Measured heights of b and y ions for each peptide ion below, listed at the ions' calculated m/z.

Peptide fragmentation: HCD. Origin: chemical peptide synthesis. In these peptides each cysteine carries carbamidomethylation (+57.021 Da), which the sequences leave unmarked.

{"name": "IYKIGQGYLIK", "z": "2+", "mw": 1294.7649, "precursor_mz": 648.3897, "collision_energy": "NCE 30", "peakList": [[147.113, 78, "y1"], [260.197, 18, "y2"], [277.155, 27, "b2"], [373.281, 7, "y3"], [405.250, 22, "b3"], [462.253, 3, "b8 2+"], [510.316, 100, "y9 2+"], [518.334, 36, "b4"], [575.355, 3, "b5"], [591.848, 42, "y10 2+"], [593.366, 11, "y5"], [703.414, 3, "b6"], [721.424, 7, "y6"], [760.435, 10, "b7"], [778.446, 98, "y7"], [891.530, 83, "y8"], [923.499, 7, "b8"], [1019.625, 46, "y9"], [1036.583, 11, "b9"], [1182.688, 6, "y10"]]}

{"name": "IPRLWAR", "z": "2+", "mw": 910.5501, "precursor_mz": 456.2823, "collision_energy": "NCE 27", "peakList": [[175.119, 100, "y1"], [211.144, 6, "b2"], [246.156, 6, "y2"], [351.214, 29, "y5 2+"], [367.245, 17, "b3"], [399.740, 67, "y6 2+"], [432.235, 14, "y3"], [545.319, 38, "y4"], [666.409, 16, "b5"], [737.446, 75, "b6"], [798.473, 6, "y6"]]}

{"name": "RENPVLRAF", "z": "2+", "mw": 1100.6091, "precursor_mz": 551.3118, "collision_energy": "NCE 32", "peakList": [[166.086, 29, "y1"], [237.123, 21, "y2"], [249.127, 4, "b4 2+"], [286.151, 17, "b2"], [298.661, 10, "b5 2+"], [355.203, 3, "b6 2+"], [393.224, 5, "y3"], [400.194, 43, "b3"], [433.254, 100, "b7 2+"], [468.772, 23, "b8 2+"], [497.247, 3, "b4"], [506.309, 5, "y4"], [596.315, 60, "b5"], [702.430, 46, "y6"], [709.399, 37, "b6"], [816.473, 38, "y7"], [945.515, 36, "y8"]]}

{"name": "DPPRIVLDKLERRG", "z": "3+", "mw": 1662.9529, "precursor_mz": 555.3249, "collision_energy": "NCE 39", "peakList": [[194.624, 19, "y3 2+"], [213.087, 1, "b2"], [232.140, 4, "y2"], [315.688, 2, "y5 2+"], [379.735, 100, "y6 2+"], [388.242, 4, "y3"], [396.242, 3, "b7 2+"], [493.791, 1, "y8 2+"], [543.325, 4, "y9 2+"], [599.867, 11, "y10 2+"], [630.368, 2, "y5"], [678.393, 2, "b6"], [726.444, 5, "y12 2+"], [758.463, 3, "y6"], [791.477, 33, "b7"]]}

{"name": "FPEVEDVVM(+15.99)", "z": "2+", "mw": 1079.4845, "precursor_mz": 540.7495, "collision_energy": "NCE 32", "peakList": [[166.053, 100, "y1"], [245.128, 5, "b2"], [265.122, 16, "y2"], [374.171, 6, "b3"], [473.239, 5, "b4"], [602.282, 3, "b5"], [717.309, 17, "b6"], [816.377, 12, "b7"], [915.446, 3, "b8"]]}

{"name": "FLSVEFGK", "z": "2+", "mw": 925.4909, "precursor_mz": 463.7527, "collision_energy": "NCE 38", "peakList": [[147.113, 47, "y1"], [204.134, 72, "y2"], [261.160, 29, "b2"], [351.203, 100, "y3"], [480.245, 38, "y4"], [579.314, 11, "y5"], [666.346, 78, "y6"], [779.430, 19, "y7"]]}

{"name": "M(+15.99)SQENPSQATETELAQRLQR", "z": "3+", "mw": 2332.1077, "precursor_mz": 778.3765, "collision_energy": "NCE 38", "peakList": [[175.119, 22, "y1"], [235.075, 9, "b2"], [303.178, 3, "y2"], [363.133, 13, "b3"], [416.262, 3, "y3"], [442.775, 3, "y7 2+"], [557.820, 10, "y9 2+"], [672.865, 8, "y11 2+"], [708.384, 19, "y12 2+"], [772.413, 13, "y13 2+"], [815.929, 15, "y14 2+"], [864.455, 100, "y15 2+"], [921.477, 30, "y16 2+"], [985.998, 16, "y17 2+"]]}

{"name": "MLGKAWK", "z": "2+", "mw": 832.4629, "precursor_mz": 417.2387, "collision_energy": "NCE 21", "peakList": [[147.113, 7, "y1"], [245.132, 31, "b2"], [295.176, 3, "y5 2+"], [302.153, 2, "b3"], [333.192, 4, "y2"], [344.186, 1, "b6 2+"], [351.719, 16, "y6 2+"], [404.229, 6, "y3"], [430.248, 1, "b4"], [501.285, 2, "b5"], [532.324, 2, "y4"], [589.346, 100, "y5"], [687.365, 5, "b6"], [702.430, 37, "y6"]]}

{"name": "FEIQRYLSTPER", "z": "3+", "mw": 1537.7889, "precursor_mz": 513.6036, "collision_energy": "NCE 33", "peakList": [[175.119, 10, "y1"], [201.111, 3, "y3 2+"], [251.635, 1, "y4 2+"], [277.118, 18, "b2"], [304.162, 1, "y2"], [337.685, 2, "b5 2+"], [390.202, 1, "b3"], [401.214, 12, "y3"], [419.216, 1, "b6 2+"], [475.758, 1, "b7 2+"], [502.262, 5, "y4"], [511.275, 5, "y8 2+"], [575.304, 25, "y9 2+"], [589.294, 20, "y5"], [631.846, 100, "y10 2+"], [674.362, 5, "b5"], [696.367, 47, "y11 2+"], [702.378, 4, "y6"], [837.425, 3, "b6"], [865.441, 4, "y7"], [950.509, 1, "b7"], [1037.542, 1, "b8"]]}

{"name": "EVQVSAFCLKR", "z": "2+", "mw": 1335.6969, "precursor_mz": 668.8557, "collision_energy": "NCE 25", "peakList": [[175.119, 18, "y1"], [229.118, 17, "b2"], [303.214, 7, "y2"], [357.177, 80, "b3"], [362.202, 1, "y5 2+"], [397.721, 1, "y6 2+"], [416.298, 5, "y3"], [441.237, 7, "y7 2+"], [456.245, 20, "b4"], [490.771, 10, "y8 2+"], [543.277, 6, "b5"], [554.800, 100, "y9 2+"], [576.329, 13, "y4"], [604.334, 18, "y10 2+"], [614.314, 2, "b6"], [723.397, 22, "y5"], [761.383, 2, "b7"], [794.434, 23, "y6"], [881.466, 74, "y7"], [921.413, 1, "b8"], [980.535, 37, "y8"], [1034.498, 1, "b9"], [1108.593, 17, "y9"], [1162.593, 1, "b10"]]}

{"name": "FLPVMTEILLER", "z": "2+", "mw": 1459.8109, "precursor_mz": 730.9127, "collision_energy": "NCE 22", "peakList": [[175.119, 1, "y1"], [261.160, 7, "b2"], [304.162, 1, "y2"], [358.213, 1, "b3"], [417.246, 2, "y3"], [457.281, 1, "b4"], [502.776, 1, "y8 2+"], [530.330, 1, "y4"], [588.321, 1, "b5"], [600.836, 100, "y10 2+"], [643.414, 1, "y5"], [657.378, 1, "y11 2+"], [689.369, 1, "b6"], [772.456, 2, "y6"], [818.412, 1, "b7"], [873.504, 4, "y7"], [931.496, 1, "b8"], [1004.544, 6, "y8"], [1044.580, 1, "b9"], [1103.613, 2, "y9"], [1157.664, 1, "b10"], [1200.666, 16, "y10"]]}